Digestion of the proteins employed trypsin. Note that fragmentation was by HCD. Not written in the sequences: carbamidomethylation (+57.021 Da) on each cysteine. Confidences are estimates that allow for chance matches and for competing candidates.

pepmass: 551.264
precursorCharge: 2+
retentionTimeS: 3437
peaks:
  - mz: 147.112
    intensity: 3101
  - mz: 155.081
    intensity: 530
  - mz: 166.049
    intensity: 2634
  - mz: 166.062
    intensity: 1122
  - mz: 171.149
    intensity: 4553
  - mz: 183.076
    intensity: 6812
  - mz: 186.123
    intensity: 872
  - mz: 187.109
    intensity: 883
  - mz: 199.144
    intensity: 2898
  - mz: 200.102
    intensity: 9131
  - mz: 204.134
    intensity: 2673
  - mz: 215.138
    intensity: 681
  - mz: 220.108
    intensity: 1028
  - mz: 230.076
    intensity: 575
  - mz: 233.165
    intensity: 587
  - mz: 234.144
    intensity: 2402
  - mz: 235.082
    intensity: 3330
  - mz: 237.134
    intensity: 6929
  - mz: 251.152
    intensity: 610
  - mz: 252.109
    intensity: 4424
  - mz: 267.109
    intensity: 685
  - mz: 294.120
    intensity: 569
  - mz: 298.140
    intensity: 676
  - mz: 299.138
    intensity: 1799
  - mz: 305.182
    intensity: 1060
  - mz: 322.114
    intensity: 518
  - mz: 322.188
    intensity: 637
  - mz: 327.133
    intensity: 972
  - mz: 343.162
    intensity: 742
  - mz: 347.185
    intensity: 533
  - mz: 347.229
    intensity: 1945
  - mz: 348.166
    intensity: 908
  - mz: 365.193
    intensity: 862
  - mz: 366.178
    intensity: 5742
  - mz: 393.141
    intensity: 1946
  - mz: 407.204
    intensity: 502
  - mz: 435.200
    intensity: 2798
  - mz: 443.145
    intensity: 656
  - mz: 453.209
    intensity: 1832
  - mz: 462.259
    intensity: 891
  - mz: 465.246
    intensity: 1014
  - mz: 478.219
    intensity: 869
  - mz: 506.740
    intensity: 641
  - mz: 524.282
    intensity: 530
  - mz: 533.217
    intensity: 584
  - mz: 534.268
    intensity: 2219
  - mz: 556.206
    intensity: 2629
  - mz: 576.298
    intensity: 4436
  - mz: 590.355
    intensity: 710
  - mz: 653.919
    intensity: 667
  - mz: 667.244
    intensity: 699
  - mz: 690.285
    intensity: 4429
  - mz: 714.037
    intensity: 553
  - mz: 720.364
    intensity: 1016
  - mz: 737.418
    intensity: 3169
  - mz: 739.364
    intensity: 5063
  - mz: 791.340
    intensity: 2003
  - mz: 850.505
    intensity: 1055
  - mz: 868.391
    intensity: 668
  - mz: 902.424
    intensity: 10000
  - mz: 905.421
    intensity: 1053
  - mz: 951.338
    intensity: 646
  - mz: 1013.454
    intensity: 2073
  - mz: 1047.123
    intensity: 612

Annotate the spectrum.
{"y1+": 147.11, "y2+": 234.14, "y3+": 347.23, "y4+": 462.26, "y5+": 576.30, "y6+": 739.36, "y7+": 902.42, "b2+": 200.10, "b7+": 868.39, "y8-NH3+": 1013.45, "y8-H2O++": 506.74, "b2-NH3+": 183.08, "int(NDL)": 343.16, "int(YND)": 393.14, "int(YYND)": 556.21}

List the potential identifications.
AQYYNDLSK
Confidence in the match: very high
Competing matches: none in contention
Probable co-eluting peptide: NHLFLATTGK (2+), giving y2+ 204.13, b2+ 252.11, y3+ 305.18, b3+ 365.19, y7+ 737.42, y8+ 850.51